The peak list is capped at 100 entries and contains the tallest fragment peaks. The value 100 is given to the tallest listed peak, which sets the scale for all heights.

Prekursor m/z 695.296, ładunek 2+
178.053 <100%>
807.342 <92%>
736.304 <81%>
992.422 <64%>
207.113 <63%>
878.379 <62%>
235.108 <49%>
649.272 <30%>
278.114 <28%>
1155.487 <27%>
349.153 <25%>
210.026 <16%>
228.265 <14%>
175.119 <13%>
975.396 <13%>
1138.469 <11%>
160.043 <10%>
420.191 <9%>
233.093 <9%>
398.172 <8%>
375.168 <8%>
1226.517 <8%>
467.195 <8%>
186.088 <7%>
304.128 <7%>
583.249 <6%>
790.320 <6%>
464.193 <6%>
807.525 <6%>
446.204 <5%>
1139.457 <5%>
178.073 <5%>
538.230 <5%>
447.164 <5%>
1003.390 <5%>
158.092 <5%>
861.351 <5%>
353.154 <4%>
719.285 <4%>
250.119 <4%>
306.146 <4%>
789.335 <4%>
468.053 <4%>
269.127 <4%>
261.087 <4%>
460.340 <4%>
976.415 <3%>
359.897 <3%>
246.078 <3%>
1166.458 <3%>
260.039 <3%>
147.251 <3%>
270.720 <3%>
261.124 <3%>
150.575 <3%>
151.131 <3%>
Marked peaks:
* 175.119 = y1
* 464.193 = y3
* 649.272 = y5
* 736.304 = y6
* 807.342 = y7
* 878.379 = y8
* 992.422 = y9
* 1155.487 = y10
* 1226.517 = y11
* 235.108 = b2
* 398.172 = b3
* 583.249 = b5
* 158.092 = y1-NH3
* 447.164 = y3-NH3
* 719.285 = y6-NH3
* 789.335 = y7-H2O
* 790.320 = y7-NH3
* 861.351 = y8-NH3
* 975.396 = y9-NH3
* 1138.469 = y10-NH3
* 207.113 = a2
* 186.088 = int. NA
* 250.119 = int. YN-CO
* 278.114 = int. YN
* 349.153 = int. AYN
* 420.191 = int. AYNA
Matches: {"YAYNAASGQC(+57.02)ER": "99%"}
Formula: C57H84N18O21S; Theoretical neutral mass: 1388.5779 Da; Explained intensity: 71%; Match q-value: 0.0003; Neutral mass: 1388.577 Da; Stretches of unproven order: G8-Q9, C10-E11

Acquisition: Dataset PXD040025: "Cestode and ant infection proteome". Taxonomy: Temnothorax nylanderi. Cleaved with trypsin. Peptides were fragmented with HCD and the spectra were recorded on Q Exactive HF.